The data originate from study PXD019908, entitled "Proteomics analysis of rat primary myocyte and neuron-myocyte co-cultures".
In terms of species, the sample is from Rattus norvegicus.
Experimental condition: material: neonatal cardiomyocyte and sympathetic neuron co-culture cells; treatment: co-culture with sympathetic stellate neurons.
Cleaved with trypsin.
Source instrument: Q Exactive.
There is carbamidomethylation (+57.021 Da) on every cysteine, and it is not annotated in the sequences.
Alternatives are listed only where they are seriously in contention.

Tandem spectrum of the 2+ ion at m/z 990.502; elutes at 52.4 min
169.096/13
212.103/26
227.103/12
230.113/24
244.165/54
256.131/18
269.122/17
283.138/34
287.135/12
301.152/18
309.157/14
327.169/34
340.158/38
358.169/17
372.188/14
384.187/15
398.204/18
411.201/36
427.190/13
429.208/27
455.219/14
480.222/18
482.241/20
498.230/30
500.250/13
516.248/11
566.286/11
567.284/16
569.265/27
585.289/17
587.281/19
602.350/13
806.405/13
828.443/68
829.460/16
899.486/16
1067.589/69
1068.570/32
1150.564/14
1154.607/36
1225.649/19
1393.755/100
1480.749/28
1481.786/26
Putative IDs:
* AASAAGASPAASPAAPESGTIPK [99%]
Mods: none | Calculated monoisotopic mass: 1978.9960 Da | Explained intensity: 70%
Assigned peaks: y2 (244.165); y6 (602.350); y8 (828.443); y9 (899.486); y11 (1067.589); y12 (1154.607); y13 (1225.649); y15 (1393.755); y16 (1480.749); b3 (230.113); b4 (301.152); b5 (372.188); b6 (429.208); b7 (500.250); b8 (587.281); b3-H2O (212.103); b4-H2O (283.138); b6-H2O (411.201); b7-H2O (482.241); b8-H2O (569.265); int(PA) (169.096); int(PE) (227.103); int(ASP) (256.131); int(SAAG) (287.135); int(ASPA) (327.169); int(PESGTI) (585.289)